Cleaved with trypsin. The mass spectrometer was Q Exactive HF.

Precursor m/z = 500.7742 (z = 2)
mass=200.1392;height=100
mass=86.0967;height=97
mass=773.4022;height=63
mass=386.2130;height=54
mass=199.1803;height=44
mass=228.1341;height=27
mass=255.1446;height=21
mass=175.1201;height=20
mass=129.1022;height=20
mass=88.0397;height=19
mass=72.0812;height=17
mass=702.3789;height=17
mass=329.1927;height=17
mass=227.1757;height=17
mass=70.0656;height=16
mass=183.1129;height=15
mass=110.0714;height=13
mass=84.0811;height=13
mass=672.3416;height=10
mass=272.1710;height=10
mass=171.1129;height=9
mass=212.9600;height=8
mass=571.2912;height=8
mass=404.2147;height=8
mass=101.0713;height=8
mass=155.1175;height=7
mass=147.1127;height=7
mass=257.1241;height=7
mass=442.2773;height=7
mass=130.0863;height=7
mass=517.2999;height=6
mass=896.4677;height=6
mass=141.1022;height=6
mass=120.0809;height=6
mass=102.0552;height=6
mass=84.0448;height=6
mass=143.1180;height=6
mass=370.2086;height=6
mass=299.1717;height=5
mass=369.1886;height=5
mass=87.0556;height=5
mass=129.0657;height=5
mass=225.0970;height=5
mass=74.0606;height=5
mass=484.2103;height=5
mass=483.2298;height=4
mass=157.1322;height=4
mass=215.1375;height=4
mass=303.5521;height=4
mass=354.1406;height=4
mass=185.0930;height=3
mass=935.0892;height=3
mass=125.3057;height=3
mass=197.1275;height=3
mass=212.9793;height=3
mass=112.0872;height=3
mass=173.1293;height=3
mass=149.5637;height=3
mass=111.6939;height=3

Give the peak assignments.
200.1392 (a2), 86.0967 (imm. L/I), 228.1341 (b2), 129.1022 (y1-18), 702.3789 (y6), 84.0811 (imm. K-17), 404.2147 (y3), 101.0713 (imm. Q), 147.1127 (y1), 257.1241 (internal AGQ), 130.0863 (y1-17), 517.2999 (y4), 102.0552 (imm. E), 84.0448 (imm. E-18), 370.2086 (internal QIQ), 299.1717 (b3), 87.0556 (a1), 129.0657 (internal AG)

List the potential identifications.
#1 NIAGQIQEK, probability 0.99

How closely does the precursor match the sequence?
The calculated m/z is 500.7747, so the error is -1.1 ppm.

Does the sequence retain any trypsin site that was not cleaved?
None were missed.

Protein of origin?
Protein unc-45 homolog A (UNC45A, A0AAA9T3T4), residues 280 to 288.